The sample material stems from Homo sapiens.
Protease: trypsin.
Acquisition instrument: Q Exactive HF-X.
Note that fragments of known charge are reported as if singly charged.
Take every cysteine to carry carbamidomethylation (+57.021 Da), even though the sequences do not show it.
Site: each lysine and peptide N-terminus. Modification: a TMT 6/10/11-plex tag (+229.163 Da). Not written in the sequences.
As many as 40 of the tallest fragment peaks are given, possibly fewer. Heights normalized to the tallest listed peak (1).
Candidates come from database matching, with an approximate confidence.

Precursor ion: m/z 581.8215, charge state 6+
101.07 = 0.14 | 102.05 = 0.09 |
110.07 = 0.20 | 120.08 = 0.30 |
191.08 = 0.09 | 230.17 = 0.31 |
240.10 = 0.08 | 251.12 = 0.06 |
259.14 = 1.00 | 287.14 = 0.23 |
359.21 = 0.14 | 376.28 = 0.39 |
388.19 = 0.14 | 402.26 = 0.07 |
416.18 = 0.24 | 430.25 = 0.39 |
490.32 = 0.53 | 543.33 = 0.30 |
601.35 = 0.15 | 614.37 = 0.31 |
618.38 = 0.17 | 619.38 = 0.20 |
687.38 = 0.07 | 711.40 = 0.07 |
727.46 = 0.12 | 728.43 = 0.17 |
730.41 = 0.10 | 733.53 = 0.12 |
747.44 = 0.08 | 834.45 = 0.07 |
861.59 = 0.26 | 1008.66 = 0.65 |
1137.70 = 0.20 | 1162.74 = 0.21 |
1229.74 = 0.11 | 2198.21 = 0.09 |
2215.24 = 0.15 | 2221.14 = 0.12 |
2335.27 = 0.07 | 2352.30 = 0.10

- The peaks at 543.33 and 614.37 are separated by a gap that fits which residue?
  A residue mass of 71.04, that of alanine (A), matches the observed gap of 71.04.

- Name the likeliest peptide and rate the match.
  EAIAIFMEHSFKDENQEFQKK - 0.99

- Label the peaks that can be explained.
  376.28: y1 | 733.53: y2 | 861.59: y3 | 1008.66: y4 | 1137.70: y5 | 2215.24: y12 | 2352.30: y13 | 359.21: b1 | 430.25: b2 | 543.33: b3 | 614.37: b4 | 727.46: b5 | 2221.14: b15 | 2198.21: y12-NH3 | 2335.27: y13-NH3 | 402.26: a2 | 101.07: immonium Q | 102.05: immonium E | 110.07: immonium H | 120.08: immonium F | 230.17: intact tag

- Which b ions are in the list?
  b1, b2, b3, b4, b5 and b15.

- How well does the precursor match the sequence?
  Calculated m/z: 581.8212; error: +0.5 ppm.

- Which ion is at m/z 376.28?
  Assignment for m/z 376.28: y1, i.e. the last residue (K), charge 1+.

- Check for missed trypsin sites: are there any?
  Yes; the enzyme missed 2, after K12 and K20.